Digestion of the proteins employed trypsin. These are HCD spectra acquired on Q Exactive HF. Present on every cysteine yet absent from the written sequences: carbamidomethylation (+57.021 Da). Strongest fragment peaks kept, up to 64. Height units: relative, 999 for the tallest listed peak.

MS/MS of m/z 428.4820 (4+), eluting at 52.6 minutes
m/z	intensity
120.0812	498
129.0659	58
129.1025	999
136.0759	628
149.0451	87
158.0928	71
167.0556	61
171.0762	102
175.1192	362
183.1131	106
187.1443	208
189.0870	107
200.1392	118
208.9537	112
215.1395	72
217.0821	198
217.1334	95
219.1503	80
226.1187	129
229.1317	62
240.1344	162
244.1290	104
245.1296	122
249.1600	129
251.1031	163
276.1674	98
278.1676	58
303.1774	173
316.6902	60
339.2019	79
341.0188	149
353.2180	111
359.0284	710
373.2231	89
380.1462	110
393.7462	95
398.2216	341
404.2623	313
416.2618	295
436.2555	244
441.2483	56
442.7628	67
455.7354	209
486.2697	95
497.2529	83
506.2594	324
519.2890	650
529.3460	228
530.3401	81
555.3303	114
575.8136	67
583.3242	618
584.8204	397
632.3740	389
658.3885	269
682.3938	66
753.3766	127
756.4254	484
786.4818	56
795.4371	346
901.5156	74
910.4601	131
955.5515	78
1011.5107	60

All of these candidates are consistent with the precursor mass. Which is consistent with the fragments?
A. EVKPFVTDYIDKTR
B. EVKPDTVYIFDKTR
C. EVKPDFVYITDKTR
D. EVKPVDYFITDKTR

It is A, EVKPFVTDYIDKTR. Compare the matched b and y ions: 12 for A, 4 for B, 4 for C and 4 for D.

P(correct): 0.99
Peak labels: immonium F 120.0812; immonium Y 136.0759; y1-NH3 158.0928; y1 175.1192; TD-CO internal 189.0870; TD internal 217.0821; PF-CO internal 217.1334; DK internal 244.1290; PF internal 245.1296; y2 276.1674; y5²⁺ 316.6902; b3-H2O 339.2019; KPF internal 373.2231; TDY internal 380.1462; y6²⁺ 398.2216; y3 404.2623; b4-H2O 436.2555; y7²⁺ 455.7354; y8-H2O²⁺ 497.2529; y8²⁺ 506.2594; y4 519.2890; b5-H2O 583.3242; y5 632.3740; b6-H2O 682.3938; y6 795.4371; y7 910.4601; y8 1011.5107